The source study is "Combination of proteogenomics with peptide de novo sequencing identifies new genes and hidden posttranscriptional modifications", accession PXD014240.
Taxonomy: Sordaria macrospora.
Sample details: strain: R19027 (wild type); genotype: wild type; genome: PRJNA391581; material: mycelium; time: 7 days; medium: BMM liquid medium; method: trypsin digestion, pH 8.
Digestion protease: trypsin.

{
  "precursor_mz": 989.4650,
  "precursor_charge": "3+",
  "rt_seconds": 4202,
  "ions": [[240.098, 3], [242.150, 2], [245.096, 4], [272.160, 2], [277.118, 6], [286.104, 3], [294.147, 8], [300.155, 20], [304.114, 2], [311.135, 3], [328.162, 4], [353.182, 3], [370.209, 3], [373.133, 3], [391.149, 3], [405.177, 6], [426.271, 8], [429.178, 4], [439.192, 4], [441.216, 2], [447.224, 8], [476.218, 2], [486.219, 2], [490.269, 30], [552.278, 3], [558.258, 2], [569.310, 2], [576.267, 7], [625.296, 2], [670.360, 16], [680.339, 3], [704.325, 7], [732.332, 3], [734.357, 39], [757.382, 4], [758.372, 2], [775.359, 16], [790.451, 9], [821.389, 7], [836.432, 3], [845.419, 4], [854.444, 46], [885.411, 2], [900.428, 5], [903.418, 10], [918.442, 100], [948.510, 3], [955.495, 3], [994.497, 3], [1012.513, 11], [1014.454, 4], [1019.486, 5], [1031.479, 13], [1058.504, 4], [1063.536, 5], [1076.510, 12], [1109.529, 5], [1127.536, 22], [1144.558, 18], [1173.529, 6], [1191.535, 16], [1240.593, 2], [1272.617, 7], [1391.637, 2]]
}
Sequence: DALFEQAQQLQSTDSIDGTPSPM(+15.99)PVM(+15.99)K
Confidence: 99%
Elemental formula: C125H200N32O47S2 | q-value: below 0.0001 | From protein: Nucleoporin NUP82 (SMACR_05282, A0A8S8ZLS3) | Residues: 827-853 | Neutral mass: 2965.373 Da | Residues whose order the peaks leave open: D1-L3, S12-I16, P22-M23, P24-V25, M26-K27
Matched peaks: 242.15 (internal QL), 245.10 (internal PM(+15.99)), 272.16 (a3), 277.12 (y2-NH3), 286.10 (internal STD-H2O), 294.15 (y2), 300.16 (b3), 304.11 (internal STD), 328.16 (internal QAQ), 370.21 (internal QQL), 405.18 (internal FEQ), 426.27 (y4-CH4SO), 429.18 (internal PSPM(+15.99)), 441.22 (internal PM(+15.99)PV), 447.22 (b4), 490.27 (y4), 558.26 (b5-H2O), 576.27 (b5), 625.30 (internal PSPM(+15.99)PV), 670.36 (y6-CH4SO), 704.33 (b6), 734.36 (y6), 775.36 (b7), 821.39 (y7), 854.44 (y8-CH4SO), 885.41 (b8-H2O), 900.43 (y8-H2O), 903.42 (b8), 918.44 (y8), 955.50 (y9-CH4SO), 1012.51 (y10-CH4SO), 1014.45 (b9-NH3), 1019.49 (y9), 1031.48 (b9), 1058.50 (y10-H2O), 1076.51 (y10), 1127.54 (b10-NH3), 1144.56 (b10), 1173.53 (y11-H2O), 1191.54 (y11), 1272.62 (b11)